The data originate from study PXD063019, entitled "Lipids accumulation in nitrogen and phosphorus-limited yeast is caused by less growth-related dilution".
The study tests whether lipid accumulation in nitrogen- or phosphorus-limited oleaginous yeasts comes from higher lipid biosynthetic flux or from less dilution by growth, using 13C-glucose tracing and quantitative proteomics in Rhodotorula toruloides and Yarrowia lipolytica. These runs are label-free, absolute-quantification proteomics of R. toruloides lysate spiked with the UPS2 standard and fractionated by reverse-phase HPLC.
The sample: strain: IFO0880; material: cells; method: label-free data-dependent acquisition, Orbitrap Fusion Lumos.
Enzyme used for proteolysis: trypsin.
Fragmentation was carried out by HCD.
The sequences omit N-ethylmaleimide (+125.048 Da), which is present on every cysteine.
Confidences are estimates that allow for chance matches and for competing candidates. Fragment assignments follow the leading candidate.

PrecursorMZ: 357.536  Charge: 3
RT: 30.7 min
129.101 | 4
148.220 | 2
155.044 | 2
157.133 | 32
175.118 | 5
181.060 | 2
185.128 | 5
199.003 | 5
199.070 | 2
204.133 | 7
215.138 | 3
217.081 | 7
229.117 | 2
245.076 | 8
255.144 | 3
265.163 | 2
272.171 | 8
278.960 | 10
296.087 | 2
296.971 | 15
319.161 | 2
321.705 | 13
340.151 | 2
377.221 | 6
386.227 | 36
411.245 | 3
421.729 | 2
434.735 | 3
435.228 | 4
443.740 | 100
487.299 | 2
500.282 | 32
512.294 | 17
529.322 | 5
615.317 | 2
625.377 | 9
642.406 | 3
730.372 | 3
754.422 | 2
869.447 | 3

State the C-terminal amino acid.
Arginine (R)

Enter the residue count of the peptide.
9 residues long.

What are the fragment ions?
{"175.118": "y1", "272.171": "y2", "529.322": "y4", "265.163": "y4^2", "642.406": "y5", "321.705": "y5^2", "386.227": "y6^2", "443.740": "y7^2", "500.282": "y8^2", "185.128": "b2", "255.144": "y2-17", "411.245": "y3-17", "512.294": "y4-17", "625.377": "y5-17", "754.422": "y6-17", "377.221": "y6-18^2", "869.447": "y7-17", "434.735": "y7-18^2", "435.228": "y7-17^2", "157.133": "a2", "215.138": "int. IT", "217.081": "int. DE-28", "229.117": "int. LD", "245.076": "int. DE"}

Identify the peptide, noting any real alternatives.
ALDEITRPR
Confidence: almost certain, 99%

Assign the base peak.
The peak at m/z 443.740 comes from y7^2, that is, the last 7 residues (DEITRPR), charge 2+.

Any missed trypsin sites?
Count: 0.

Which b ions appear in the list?
b2.